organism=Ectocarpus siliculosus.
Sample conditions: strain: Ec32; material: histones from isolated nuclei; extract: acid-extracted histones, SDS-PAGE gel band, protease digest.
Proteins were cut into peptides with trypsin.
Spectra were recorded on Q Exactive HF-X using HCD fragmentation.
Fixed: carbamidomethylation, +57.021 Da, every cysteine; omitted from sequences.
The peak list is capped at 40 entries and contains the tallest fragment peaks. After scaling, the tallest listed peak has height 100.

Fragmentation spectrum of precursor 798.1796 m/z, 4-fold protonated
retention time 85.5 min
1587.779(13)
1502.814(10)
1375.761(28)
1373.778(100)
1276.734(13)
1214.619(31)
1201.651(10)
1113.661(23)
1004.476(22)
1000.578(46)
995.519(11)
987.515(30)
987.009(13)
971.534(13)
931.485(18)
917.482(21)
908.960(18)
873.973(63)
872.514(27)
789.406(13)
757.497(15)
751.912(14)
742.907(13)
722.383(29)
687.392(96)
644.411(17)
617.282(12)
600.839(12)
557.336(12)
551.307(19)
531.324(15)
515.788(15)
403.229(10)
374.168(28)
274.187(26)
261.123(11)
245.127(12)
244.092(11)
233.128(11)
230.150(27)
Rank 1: KTPLPDHIQAVQDPFEPYLQDIIKEVR
Certainty: 99%
Close rivals: none found
Formula: C146H229N37O43
Monoisotopic mass: 3188.6870 Da
Matched intensity: 85%
Cleavages seen: 18 of 26
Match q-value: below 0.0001
Protein: Ubiquinol cytochrome c reductase subunit QCR7 (QCR, D8LK78)
Location: 75-101
Taxon: Ectocarpus siliculosus
Order taken from the database: K1-T2, P3-L4, P5-Q9, P14-F15, V26-R27
Annotated peaks: 1373.778 y11, 687.392 y11²⁺, 873.973 y14²⁺, 1000.578 y8, 987.515 y25³⁺, 722.383 b13²⁺, 374.168 PFE internal, 230.150 b2, 872.514 y7, 274.187 y2, 1113.661 y9, 917.482 y23³⁺, 551.307 b10²⁺, 931.485 y15²⁺, 908.960 b16²⁺, 644.411 y5, 531.324 y4, 757.497 y6, 515.788 b9²⁺, 751.912 y12²⁺, 987.009 y16-NH3²⁺, 742.907 y12-H2O²⁺, 1276.734 y10, 245.127 PF internal, 600.839 b11²⁺, 557.336 y9²⁺, 244.092 QD internal, 995.519 y16²⁺, 233.128 PY-CO internal, 261.123 PY internal, 1502.814 y12, 403.229 y3